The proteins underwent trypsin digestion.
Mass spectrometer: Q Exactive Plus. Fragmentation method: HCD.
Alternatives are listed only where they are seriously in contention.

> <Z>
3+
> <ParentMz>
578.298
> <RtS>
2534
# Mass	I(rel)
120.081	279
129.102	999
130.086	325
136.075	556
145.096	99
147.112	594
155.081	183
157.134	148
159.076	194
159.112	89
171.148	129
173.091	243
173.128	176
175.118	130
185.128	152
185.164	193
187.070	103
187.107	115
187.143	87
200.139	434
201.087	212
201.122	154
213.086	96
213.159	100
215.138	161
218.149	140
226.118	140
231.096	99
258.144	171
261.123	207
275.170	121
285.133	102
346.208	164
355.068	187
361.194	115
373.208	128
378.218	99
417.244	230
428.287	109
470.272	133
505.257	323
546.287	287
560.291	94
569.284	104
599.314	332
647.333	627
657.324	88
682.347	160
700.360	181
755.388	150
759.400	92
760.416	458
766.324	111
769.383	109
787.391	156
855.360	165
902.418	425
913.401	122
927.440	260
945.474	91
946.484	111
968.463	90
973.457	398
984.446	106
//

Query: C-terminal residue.
K (lysine).

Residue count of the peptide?
16 residues in total.

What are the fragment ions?
- y1-H2O, 129.102
- y1-NH3, 130.086
- y1, 147.112
- y2-NH3, 258.144
- y2, 275.170
- y3, 346.208
- y4, 417.244
- b4, 470.272
- y5, 546.287
- b5, 599.314
- y6, 647.333
- b6-H2O, 682.347
- b6, 700.360
- a7, 759.400
- y7, 760.416
- b7-H2O, 769.383
- b7, 787.391
- b8, 902.418
- y9, 946.484
- b9, 973.457

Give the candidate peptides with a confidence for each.
ARIEETSN(+0.98)ALTEAAQK
Posterior probability: 99%
Other possibilities: none in contention

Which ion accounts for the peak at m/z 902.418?
The ion at m/z 902.418 is b8, corresponding to the first 8 residues (ARIEETSN), charge 1+.

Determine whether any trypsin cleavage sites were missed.
The missed-cleavage count is 1, with no cut after R2.

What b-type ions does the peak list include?
b4, b5, b6, b7, b8 and b9.

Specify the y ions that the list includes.
y1, y2, y3, y4, y5, y6, y7 and y9.